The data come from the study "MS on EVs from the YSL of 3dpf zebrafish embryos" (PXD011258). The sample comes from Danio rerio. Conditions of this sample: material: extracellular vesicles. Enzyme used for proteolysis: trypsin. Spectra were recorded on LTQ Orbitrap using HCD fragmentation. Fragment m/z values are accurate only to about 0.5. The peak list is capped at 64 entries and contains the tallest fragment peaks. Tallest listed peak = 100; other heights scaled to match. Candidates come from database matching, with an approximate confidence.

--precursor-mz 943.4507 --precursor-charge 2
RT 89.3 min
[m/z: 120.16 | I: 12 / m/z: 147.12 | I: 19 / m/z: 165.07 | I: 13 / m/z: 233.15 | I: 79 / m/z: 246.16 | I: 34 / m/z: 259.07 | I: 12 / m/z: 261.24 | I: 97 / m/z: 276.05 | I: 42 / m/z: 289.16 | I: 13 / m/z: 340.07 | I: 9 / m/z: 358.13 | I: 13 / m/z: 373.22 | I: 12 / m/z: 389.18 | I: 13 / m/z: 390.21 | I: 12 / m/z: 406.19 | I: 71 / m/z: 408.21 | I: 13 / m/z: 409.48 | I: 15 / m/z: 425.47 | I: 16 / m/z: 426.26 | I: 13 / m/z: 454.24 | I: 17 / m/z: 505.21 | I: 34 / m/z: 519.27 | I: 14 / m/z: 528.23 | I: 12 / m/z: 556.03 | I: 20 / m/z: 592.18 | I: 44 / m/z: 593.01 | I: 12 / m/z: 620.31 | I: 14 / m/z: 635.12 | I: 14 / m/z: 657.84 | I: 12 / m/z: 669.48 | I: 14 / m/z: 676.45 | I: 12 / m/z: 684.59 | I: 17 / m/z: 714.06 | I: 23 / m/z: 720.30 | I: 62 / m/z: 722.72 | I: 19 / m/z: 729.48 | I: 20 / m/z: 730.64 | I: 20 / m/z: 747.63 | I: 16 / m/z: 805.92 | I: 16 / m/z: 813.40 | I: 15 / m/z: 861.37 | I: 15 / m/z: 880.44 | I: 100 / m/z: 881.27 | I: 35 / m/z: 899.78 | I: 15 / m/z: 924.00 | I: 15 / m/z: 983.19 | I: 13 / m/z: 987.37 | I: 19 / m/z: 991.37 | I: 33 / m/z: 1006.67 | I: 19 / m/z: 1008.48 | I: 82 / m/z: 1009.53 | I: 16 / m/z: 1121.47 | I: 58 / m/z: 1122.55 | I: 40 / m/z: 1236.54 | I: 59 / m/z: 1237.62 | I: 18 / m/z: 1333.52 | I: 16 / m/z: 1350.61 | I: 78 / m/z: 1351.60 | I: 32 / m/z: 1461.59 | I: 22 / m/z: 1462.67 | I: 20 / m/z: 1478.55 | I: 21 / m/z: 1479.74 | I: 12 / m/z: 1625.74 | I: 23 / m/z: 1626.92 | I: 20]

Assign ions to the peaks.
147.12 (y1) | 233.15 (a2) | 246.16 (y2) | 261.24 (b2) | 389.18 (y3-NH3) | 406.19 (y3) | 408.21 (b3) | 505.21 (y4) | 519.27 (b4-NH3) | 592.18 (y5) | 593.01 (y5 13C) | 720.30 (y6) | 813.40 (y13++) | 861.37 (b7-NH3) | 880.44 (y7) | 881.27 (y7 13C) | 991.37 (y8-NH3) | 1008.48 (y8) | 1009.53 (y8 13C) | 1121.47 (y9) | 1122.55 (y9 13C) | 1236.54 (y10) | 1237.62 (y10 13C) | 1333.52 (y11-NH3) | 1350.61 (y11) | 1351.60 (y11 13C) | 1461.59 (y12-NH3) | 1478.55 (y12) | 1479.74 (y12 13C) | 1625.74 (y13) | 1626.92 (y13 13C)

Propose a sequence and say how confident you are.
- FLFQNDLQC(cam)QSVC(cam)VK, 99%

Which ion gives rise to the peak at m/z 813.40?
m/z 813.40 is y13++: the last 13 residues (FQNDLQCQSVCVK), charge 2+.